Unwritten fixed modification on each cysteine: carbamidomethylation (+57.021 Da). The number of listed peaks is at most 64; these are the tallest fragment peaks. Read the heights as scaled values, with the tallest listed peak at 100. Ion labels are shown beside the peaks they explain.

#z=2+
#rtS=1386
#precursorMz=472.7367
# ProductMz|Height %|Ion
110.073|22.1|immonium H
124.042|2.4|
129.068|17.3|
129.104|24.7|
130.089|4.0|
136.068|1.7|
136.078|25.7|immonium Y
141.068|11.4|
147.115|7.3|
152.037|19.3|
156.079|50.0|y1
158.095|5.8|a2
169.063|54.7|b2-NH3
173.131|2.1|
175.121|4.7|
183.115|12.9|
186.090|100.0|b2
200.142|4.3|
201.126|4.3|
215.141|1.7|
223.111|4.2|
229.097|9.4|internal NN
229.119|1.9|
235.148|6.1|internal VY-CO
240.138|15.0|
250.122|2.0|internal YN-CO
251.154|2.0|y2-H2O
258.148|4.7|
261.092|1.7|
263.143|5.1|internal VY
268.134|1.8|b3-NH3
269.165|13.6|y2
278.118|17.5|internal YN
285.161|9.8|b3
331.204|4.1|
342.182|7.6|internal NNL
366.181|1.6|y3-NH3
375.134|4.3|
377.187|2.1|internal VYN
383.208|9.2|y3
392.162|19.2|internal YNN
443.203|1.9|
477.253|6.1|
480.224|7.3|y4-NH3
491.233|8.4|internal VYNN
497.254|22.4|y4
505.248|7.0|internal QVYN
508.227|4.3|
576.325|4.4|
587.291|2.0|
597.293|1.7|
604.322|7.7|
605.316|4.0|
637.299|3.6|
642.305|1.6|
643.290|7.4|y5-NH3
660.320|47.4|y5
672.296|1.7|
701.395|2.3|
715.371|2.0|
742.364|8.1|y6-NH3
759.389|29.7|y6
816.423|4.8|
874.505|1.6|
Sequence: GQVYNNLH (confidence 99%)
Chemical formula: C41H61N13O13 | Explained intensity: 71% | Cleavages seen: 6 of 7 | Protein: Alpha-N-acetylgalactosaminide alpha-2,6-sialyltransferase 5 (ST6GALNAC5, Q9BVH7) | Protein positions: 183-190 | Species: Homo sapiens | Observed mass: 943.459 Da | Order not shown by the fragments: G1-Q2

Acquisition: Source organism: Homo sapiens. Fragmentation method: HCD.